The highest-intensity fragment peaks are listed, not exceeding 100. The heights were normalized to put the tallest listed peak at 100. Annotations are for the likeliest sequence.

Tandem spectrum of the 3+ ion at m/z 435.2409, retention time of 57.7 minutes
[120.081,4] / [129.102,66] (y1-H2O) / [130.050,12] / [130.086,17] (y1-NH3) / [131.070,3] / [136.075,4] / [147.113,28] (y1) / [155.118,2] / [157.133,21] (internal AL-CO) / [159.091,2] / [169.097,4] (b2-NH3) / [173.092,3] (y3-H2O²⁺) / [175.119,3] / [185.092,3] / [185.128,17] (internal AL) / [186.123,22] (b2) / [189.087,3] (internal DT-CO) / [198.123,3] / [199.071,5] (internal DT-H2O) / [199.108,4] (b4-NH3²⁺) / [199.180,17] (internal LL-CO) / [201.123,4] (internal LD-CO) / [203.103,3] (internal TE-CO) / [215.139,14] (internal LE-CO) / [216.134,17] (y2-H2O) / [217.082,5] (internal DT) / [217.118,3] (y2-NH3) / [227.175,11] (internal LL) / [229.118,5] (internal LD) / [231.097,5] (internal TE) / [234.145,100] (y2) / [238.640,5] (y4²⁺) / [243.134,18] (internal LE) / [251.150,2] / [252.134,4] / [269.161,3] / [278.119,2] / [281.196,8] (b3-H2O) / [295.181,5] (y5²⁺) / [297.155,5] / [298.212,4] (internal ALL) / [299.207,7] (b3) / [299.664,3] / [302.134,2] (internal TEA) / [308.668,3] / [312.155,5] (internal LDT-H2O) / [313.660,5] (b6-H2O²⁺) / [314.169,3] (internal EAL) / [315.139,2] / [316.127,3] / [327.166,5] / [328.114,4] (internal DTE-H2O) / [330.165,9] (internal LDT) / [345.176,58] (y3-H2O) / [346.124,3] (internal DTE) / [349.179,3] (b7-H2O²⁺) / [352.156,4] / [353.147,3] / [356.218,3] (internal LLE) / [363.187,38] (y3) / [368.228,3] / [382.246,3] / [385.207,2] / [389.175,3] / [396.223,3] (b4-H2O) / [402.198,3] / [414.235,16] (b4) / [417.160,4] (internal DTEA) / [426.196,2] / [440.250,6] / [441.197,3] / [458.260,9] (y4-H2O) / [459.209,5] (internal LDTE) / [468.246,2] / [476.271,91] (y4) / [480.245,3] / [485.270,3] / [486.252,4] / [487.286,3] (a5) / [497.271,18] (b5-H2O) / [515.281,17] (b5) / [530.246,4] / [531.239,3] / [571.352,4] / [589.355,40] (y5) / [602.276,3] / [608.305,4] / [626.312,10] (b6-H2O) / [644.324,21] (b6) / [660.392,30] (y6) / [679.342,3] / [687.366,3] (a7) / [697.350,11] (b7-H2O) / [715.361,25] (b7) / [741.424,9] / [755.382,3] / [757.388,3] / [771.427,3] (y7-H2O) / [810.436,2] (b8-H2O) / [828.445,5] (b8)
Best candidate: GKLDTEALLESK - near certain
Mods: none | Elemental formula: C56H98N14O21 | Monoisotopic mass: 1302.7031 Da | Share of listed intensity explained: 85% | Bonds covered: 10 of 11 | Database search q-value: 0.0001 | Taxon: Marchantia polymorpha | Observed mass: 1302.701 Da | Order not shown by the fragments: G1-K2

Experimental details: The biological material was derived from Marchantia polymorpha. The proteins were cleaved with trypsin. Fragment spectra were generated by HCD and measured on Orbitrap Exploris 480.